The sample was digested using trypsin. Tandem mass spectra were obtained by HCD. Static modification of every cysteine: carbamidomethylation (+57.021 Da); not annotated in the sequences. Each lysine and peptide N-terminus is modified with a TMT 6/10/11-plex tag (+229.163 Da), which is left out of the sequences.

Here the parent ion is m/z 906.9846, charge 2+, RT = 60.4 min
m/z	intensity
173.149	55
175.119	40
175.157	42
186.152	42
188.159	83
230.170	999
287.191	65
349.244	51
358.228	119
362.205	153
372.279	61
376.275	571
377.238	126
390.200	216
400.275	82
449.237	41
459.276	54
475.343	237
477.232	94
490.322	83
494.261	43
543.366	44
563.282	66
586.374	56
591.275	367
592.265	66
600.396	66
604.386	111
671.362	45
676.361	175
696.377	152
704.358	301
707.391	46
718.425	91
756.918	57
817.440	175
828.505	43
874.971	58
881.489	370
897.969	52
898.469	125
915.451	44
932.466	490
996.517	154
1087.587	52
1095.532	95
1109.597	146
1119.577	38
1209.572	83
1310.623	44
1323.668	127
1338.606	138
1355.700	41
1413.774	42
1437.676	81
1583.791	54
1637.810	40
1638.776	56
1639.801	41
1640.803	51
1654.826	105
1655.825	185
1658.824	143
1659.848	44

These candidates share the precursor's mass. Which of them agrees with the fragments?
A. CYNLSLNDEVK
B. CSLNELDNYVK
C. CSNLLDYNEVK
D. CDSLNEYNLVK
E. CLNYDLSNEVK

Candidate C: CSNLLDYNEVK. Ion matches (b and y): 7 for A, 8 for B, 17 for C, 6 for D and 9 for E.

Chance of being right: 0.99
Assignments: 230.170 whole tag | 376.275 y1 | 932.466 b6 | 881.489 y5 | 591.275 b3 | 704.358 b4 | 475.343 y2 | 390.200 b1 | 676.361 a4 | 817.440 b5 | 996.517 y6 | 362.205 a1 | 1109.597 y7 | 1338.606 b9 | 898.469 parent-NH3++ | 604.386 y3 | 1095.532 b7 | 477.232 b2 | 718.425 y4 | 1209.572 b8 | 1437.676 b10 | 563.282 a3 | 586.374 y3-H2O | 897.969 parent-H2O++ | 1310.623 a9 | 449.237 a2